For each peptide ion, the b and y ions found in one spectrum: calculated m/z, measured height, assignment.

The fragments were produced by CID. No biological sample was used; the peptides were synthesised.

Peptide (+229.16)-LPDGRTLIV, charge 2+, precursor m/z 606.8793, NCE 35
231.170 4 y2
343.254 59 b1
344.254 8 y3
384.732 9 b5(2+)
435.256 5 b6(2+)
435.756 4 y8(2+)
440.307 2 b2
491.798 32 b7(2+)
548.340 29 b8(2+)
555.334 83 b3
612.355 2 b4
658.425 100 y6
773.452 7 y7
869.504 1 b6
870.504 97 y8
982.588 1 b7

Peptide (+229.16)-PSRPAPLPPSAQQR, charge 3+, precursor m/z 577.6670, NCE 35
175.119 6 y1
285.682 16 b3(2+)
303.178 2 y2
327.223 2 b1
334.208 2 b4(2+)
343.683 22 y6(2+)
369.727 16 b5(2+)
392.209 51 y7(2+)
414.255 6 b2
418.253 25 b6(2+)
431.236 6 y3
474.795 88 b7(2+)
497.277 2 y9(2+)
502.273 10 y4
523.321 39 b8(2+)
532.796 4 y10(2+)
570.356 6 b3
589.305 18 y5
615.364 31 b10(2+)
650.882 35 b11(2+)
659.373 10 y12(2+)
667.409 2 b4
686.358 75 y6
702.889 4 y13(2+)
714.912 57 b12(2+)
738.446 6 b5
778.941 35 b13(2+)
783.411 100 y7
835.499 2 b6
896.495 4 y8
948.583 31 b7
993.548 14 y9
1161.637 12 y11

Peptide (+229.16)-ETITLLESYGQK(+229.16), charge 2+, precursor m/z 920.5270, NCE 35
359.213 22 b1
376.276 24 y1
460.260 28 b2
504.334 10 y2
527.293 1 y7(2+)
561.356 37 y3
573.345 36 b3
674.392 54 b4
690.900 1 y10(2+)
724.419 36 y4
741.424 2 y11(2+)
787.476 64 b5
811.451 98 y5
900.560 57 b6
940.494 76 y6
1029.603 74 b7
1053.578 100 y7
1116.635 26 b8
1166.662 46 y8
1267.710 78 y9
1279.698 5 b9
1336.720 11 b10
1380.794 19 y10
1464.778 15 b11
1481.841 28 y11

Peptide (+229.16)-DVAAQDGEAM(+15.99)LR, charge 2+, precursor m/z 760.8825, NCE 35
345.197 21 b1
444.266 17 b2
506.276 5 y4
515.303 19 b3
586.340 7 b4
692.340 57 y6
714.398 12 b5
807.367 5 y7
829.425 100 b6
886.447 2 b7
935.425 5 y8
1006.462 7 y9
1015.489 26 b8
1077.499 12 y10
1086.526 10 b9
1176.568 10 y11
1233.562 2 b10
1346.646 5 b11

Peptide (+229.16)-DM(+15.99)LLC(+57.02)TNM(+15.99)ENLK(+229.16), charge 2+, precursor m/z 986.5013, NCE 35
345.197 60 b1
376.276 100 y1
489.360 40 y2
492.233 20 b2
603.403 80 y3
605.317 40 b3
718.401 80 b4
732.445 20 y4
814.406 40 y11(2+)
878.431 40 b5
1093.522 20 b7
1094.571 60 y7
1254.602 100 y8
1367.686 40 y9
1369.600 40 b9
1480.770 20 y10
1483.643 20 b10
1596.727 60 b11
1627.806 40 y11

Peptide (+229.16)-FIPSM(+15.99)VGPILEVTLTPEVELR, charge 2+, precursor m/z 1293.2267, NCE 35
377.239 28 b1
417.246 4 y3
490.323 100 b2
516.314 18 y4
587.375 2 b3
645.357 1 y5
674.407 12 b4
742.409 79 y6
756.438 2 y13(2+)
821.443 15 b5
843.457 49 y7
920.511 28 b6
956.541 19 y8
977.533 15 b7
1000.043 1 y18(2+)
1048.569 22 y19(2+)
1057.589 45 y9
1074.586 2 b8
1105.111 21 y20(2+)
1156.657 48 y10
1187.670 21 b9
1285.700 4 y11
1300.754 4 b10
1398.784 37 y12
1429.796 21 b11
1511.868 2 y13
1528.865 20 b12
1608.921 49 y14
1629.912 11 b13
1665.942 94 y15
1742.996 20 b14
1765.011 34 y16
1844.044 27 b15
1912.046 7 y17
1999.078 3 y18

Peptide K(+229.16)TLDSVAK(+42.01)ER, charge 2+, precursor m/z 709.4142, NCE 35
459.313 3 b2
474.267 1 y3
530.785 1 y9(2+)
545.304 3 y4
557.837 1 b8(2+)
572.397 2 b3
622.358 1 b9(2+)
644.373 3 y5
687.424 100 b4
731.405 46 y6
774.456 3 b5
846.432 4 y7
873.524 7 b6
944.561 8 b7
959.516 4 y8
1060.563 2 y9
1114.667 4 b8
1243.710 8 b9